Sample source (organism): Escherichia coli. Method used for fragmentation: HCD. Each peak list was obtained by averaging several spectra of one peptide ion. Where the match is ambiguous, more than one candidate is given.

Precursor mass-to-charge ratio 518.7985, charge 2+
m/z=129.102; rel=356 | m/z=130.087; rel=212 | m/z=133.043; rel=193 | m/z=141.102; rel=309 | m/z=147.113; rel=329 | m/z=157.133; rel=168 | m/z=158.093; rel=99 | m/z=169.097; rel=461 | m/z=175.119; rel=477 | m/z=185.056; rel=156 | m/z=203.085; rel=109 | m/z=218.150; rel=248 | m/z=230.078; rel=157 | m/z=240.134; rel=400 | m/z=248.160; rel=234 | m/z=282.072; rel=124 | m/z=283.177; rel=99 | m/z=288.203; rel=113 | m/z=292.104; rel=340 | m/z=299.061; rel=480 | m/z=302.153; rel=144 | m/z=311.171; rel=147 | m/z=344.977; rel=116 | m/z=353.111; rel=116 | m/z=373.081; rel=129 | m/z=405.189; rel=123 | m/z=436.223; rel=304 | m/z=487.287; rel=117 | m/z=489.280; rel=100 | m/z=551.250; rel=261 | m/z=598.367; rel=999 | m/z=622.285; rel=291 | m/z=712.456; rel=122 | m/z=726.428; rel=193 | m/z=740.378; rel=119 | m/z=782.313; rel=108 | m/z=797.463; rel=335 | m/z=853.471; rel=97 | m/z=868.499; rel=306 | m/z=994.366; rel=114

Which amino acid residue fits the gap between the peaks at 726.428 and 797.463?
Observed 71.035, residue mass 71.037, matched to alanine (A).

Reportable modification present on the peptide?
No, nothing to report.

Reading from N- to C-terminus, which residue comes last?
Arginine, i.e. R.

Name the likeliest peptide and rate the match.
APAAQPALAAR
Confidence in the match: confident, 99%

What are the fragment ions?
{"y6": 598.367, "y1": 175.119, "b2": 169.097, "b3": 240.134, "y8": 797.463, "a2": 141.102, "y9": 868.499, "y7": 726.428, "b4": 311.171, "a4": 283.177, "y1-NH3": 158.093}

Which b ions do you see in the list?
b2, b3 and b4.

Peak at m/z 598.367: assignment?
The peak at m/z 598.367 is y6: the last 6 residues (PALAAR), charge 1+.

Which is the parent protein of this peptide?
Dihydrolipoyllysine-residue succinyltransferase component of 2-oxoglutarate dehydrogenase complex (sucB, P0AFG6), residues 164 to 174.